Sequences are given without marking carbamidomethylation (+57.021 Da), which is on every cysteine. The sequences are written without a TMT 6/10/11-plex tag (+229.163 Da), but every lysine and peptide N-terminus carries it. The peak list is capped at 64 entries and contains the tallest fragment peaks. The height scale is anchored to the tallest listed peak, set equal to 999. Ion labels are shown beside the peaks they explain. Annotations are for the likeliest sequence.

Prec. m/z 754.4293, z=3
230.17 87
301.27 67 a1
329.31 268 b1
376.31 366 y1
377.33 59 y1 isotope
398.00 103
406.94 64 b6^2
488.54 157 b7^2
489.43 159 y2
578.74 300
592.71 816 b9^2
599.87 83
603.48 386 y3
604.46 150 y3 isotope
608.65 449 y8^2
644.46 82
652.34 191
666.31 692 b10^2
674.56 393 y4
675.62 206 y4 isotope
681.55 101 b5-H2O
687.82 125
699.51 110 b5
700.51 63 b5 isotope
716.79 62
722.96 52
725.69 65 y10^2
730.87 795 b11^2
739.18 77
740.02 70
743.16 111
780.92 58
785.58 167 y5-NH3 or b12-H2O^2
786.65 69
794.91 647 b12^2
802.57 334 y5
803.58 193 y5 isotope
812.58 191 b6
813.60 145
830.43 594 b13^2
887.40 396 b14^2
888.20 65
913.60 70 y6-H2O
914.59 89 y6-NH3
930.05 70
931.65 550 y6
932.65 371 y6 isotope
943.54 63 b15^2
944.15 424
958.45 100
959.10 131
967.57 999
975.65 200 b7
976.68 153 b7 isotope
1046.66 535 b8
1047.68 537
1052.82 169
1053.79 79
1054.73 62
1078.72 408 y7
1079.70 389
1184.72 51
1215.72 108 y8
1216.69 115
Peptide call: VPATTLYAHFEQANIK
Estimated confidence: almost certain
Formula: C99[13C]8H167N23[15N]2O28
Calculated monoisotopic mass: 2260.2621 Da
Error: +1.7 ppm
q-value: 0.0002
Organism: Homo sapiens

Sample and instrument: Taxonomy: Homo sapiens. Sample details: run type: fraction series; strain: Jurkat; material: cells; health: T-cell acute lymphoblastic leukemia cell line; time: 4 hours; tmt channels: vehicle (DMSO) x3, ALV1 1 µM, ALV2 1 µM; fraction: 22. Peptides were generated by digestion with trypsin. Fragmentation: CID; instrument: Orbitrap Fusion Lumos. MS2 resolution: low (0.5 m/z tolerance).